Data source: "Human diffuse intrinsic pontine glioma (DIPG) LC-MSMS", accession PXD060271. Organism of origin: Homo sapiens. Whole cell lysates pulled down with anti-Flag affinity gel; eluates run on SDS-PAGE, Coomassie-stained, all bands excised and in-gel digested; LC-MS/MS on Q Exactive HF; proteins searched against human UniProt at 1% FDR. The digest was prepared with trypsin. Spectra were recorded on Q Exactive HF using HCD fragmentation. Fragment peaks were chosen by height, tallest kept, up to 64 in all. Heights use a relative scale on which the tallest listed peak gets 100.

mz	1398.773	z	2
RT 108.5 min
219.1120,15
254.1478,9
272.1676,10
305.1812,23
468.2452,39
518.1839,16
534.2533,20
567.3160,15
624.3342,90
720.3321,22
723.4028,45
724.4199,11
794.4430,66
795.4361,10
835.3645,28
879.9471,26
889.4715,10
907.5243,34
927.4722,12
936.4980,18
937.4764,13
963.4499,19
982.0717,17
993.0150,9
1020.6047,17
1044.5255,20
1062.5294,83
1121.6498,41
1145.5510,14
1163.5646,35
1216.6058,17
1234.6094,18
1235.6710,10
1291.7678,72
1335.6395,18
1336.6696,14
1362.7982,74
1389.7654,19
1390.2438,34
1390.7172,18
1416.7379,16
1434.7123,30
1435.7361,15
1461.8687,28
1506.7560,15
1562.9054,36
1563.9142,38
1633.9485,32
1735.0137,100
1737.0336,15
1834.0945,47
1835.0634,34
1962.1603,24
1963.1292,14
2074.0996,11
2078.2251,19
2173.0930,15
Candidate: AFVTDWDKVTATVAGLTLLAVGVYSAK
ID confidence: 0.99
Could also be: -
PTMs: none
Formula: C130H206N30O38
Calculated monoisotopic mass: 2795.5109 Da
Protein match: ATPase family AAA domain-containing protein 3A (ATAD3A, Q9NVI7)
Residues: 239-265
Observed mass: 2795.531 Da
Annotation:
y18 1735.0137
y6 624.3342
b9 1062.5294
y14 1362.7982
y13 1291.7678
y8 794.4430
y19 1834.0945
y7 723.4028
y11 1121.6498
y4 468.2452
y16 M+1 1563.9142
y16 1562.9054
b10 1163.5646
y9 907.5243
precursor-NH3++ 1390.2438
y17 1633.9485
b13 1434.7123
y15 1461.8687
b7 835.3645
b17-H2O++ 879.9471
y20 1962.1603
y3 305.1812
b6 720.3321
b5 534.2533
b9-H2O 1044.5255
precursor-H2O++ 1389.7654
b8 963.4499
b11 1234.6094
b18-H2O++ 936.4980
b12 1335.6395
y10 1020.6047
b11-H2O 1216.6058
TDWD internal 518.1839
b13-H2O 1416.7379
y5 567.3160
b2 219.1120
b10-H2O 1145.5510
b20 2074.0996